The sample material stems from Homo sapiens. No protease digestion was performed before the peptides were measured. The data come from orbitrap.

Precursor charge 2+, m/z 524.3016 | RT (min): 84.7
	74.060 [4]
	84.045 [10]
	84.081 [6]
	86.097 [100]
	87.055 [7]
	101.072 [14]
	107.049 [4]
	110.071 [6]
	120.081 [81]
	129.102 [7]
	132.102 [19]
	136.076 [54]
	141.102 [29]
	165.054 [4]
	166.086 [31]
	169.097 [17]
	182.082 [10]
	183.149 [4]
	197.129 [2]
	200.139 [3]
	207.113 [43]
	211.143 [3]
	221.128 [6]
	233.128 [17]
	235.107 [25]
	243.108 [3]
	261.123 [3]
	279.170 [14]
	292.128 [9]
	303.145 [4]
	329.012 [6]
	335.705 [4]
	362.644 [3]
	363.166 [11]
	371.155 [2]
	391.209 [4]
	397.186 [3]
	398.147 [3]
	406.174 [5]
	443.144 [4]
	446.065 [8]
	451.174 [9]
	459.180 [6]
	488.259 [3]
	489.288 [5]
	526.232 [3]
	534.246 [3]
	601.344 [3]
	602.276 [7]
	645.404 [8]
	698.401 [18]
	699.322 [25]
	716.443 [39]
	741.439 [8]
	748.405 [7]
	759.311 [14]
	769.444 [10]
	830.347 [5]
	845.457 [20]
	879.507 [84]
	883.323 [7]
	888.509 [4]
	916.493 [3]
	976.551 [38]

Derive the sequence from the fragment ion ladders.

Precursor (2+) at m/z 524.3016: neutral mass 1046.589 Da.

y series | from C-terminus | start H2O + H+ (19.018):
y1 132.102: +113.084 = L/I
y2 279.170: +147.068 = F
y? 645.404: +366.234 = an unread stretch
y? 716.443: +71.039 = A
y? 879.507: +163.064 = Y
y? 976.551: +97.044 = P
What is left from the last y ion to MH+: 71.04 = A

These steps get as far as APYA<gap 366.234>FL, leaving the gaps open. L is written for L/I.

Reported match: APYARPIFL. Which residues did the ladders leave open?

The gap of 366.234 is RPI, calculated 366.238.
Total: 1046.591 Da calculated, 1046.589 Da from the precursor.

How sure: confident, 99%
Matched peaks: L/I immonium at 86.10; F immonium at 120.08; y1 at 132.10; Y immonium at 136.08; a2 at 141.10; b2 at 169.10; internal PI-CO at 183.15; internal YA-CO at 207.11; internal PI at 211.14; internal PY-CO at 233.13; internal YA at 235.11; internal PY at 261.12; y2 at 279.17; internal YAR at 391.21; internal PYAR at 488.26; y5 at 645.40; internal PYARPI at 698.40; y6 at 716.44; y7 at 879.51; y8 at 976.55